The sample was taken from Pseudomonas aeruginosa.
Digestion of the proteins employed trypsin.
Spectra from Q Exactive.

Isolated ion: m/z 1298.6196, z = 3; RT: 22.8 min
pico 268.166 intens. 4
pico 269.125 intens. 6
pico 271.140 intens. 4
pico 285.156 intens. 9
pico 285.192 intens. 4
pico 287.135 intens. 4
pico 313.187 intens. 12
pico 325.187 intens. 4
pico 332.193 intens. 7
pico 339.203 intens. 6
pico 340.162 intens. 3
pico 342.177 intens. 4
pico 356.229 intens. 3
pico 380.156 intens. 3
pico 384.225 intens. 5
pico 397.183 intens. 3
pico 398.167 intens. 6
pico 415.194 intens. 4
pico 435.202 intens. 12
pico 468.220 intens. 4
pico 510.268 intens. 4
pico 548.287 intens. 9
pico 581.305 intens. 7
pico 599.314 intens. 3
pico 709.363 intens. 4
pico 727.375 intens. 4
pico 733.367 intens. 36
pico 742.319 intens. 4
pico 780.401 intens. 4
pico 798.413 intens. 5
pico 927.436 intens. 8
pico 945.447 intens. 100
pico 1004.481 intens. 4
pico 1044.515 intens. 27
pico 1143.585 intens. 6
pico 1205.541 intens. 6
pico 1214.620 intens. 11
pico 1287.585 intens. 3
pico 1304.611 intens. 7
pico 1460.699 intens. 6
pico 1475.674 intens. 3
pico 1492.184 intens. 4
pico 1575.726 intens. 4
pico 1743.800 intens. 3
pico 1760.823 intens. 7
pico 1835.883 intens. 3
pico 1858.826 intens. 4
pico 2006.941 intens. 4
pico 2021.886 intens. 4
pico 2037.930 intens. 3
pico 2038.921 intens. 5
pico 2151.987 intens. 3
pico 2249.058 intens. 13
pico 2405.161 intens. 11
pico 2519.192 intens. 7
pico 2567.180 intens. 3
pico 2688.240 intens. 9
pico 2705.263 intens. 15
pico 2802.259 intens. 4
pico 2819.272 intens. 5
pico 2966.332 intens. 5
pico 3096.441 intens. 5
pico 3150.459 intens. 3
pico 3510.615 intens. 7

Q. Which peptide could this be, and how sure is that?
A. AAVAAGGTQALYDWNGVNQGNANGNHQAVVPDGQLCGAGK [very strong]

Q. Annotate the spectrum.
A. y4+ = 332.19, y5+ = 435.20, y6+ = 548.29, y8+ = 733.37, y10+ = 945.45, y11+ = 1044.52, y12+ = 1143.59, y13+ = 1214.62, y19+ = 1835.88, y21+ = 2006.94, y23+ = 2249.06, y25+ = 2405.16, y26+ = 2519.19, y27+ = 2705.26, y29++ = 1492.18, y30+ = 3096.44, y35+ = 3510.62, b4+ = 313.19, b5+ = 384.23, b8+ = 599.31, b9+ = 727.38, b10+ = 798.41, y10-H2O+ = 927.44, y27-NH3+ = 2688.24, y28-H2O+ = 2802.26, y29-NH3+ = 2966.33, y31-NH3+ = 3150.46, y31-NH3++ = 1575.73, b8-H2O+ = 581.31, b9-H2O+ = 709.36, b10-H2O+ = 780.40, a4+ = 285.19, a5+ = 356.23, int. GTQ-H2O = 269.13, int. NGV = 271.14, int. GTQ = 287.14, int. VNQ = 342.18, int. PDGQ = 398.17

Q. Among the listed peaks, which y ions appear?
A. y4, y5, y6, y8, y10, y11, y12, y13, y19, y21, y23, y25, y26, y27, y29, y30 and y35.

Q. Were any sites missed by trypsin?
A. No site was missed.

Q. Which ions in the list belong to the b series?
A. b4, b5, b8, b9 and b10.

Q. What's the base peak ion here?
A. At m/z 945.447: y10+, corresponding to the last 10 residues (PDGQLCGAGK), charge 1+.